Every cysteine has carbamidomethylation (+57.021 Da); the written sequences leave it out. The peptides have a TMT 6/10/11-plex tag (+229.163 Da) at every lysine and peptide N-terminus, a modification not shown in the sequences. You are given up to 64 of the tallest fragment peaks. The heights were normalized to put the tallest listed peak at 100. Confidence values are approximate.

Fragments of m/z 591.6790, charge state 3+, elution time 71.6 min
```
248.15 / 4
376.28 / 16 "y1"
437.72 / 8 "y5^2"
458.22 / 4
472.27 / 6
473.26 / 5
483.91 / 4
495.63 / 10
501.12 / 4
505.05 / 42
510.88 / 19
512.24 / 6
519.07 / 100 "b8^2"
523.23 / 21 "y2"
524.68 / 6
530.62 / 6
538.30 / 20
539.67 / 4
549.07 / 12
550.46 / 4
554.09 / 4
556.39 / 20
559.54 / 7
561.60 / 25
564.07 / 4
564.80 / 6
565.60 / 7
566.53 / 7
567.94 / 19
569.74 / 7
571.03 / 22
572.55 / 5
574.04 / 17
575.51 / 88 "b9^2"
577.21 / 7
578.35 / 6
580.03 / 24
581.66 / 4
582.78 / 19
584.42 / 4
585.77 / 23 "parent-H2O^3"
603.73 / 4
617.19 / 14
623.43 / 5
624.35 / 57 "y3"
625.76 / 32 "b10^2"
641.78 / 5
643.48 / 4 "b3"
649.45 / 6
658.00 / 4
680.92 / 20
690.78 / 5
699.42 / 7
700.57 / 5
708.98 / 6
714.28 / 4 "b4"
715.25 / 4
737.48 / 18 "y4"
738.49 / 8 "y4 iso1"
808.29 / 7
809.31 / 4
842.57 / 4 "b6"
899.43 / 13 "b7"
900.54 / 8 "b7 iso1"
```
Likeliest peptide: QWVAAGGHITFK
Probability: 99%
Not ruled out: -
Mods: only the fixed ones
Elemental formula: C78[13C]8H131N19[15N]2O19
Calculated monoisotopic mass: 1772.0139 Da
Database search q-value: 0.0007
Protein: RNA-binding protein 12 (RBM12, Q9NTZ6)
Protein's organism: Homo sapiens
Observed mass: 1772.015 Da

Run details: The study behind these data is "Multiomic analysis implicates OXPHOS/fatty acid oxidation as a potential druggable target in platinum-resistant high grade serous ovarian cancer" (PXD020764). The sample under study is from Homo sapiens. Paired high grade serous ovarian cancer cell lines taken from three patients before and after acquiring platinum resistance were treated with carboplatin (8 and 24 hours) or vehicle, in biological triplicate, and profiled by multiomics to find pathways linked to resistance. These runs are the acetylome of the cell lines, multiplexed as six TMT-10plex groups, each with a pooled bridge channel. Experimental condition: material: cells; health: high grade serous ovarian cancer; extract: acetyl-lysine peptide enrichment (acetylome); multiplexed conditions: cell line pairs (platinum-sensitive and resistant), carboplatin 8 h, 24 h or vehicle, plus bridge channel. Digestion of the proteins employed trypsin. Mass spectrometer: Orbitrap Fusion. Fragmentation method: CID. Fragment m/z values are accurate only to about 0.5.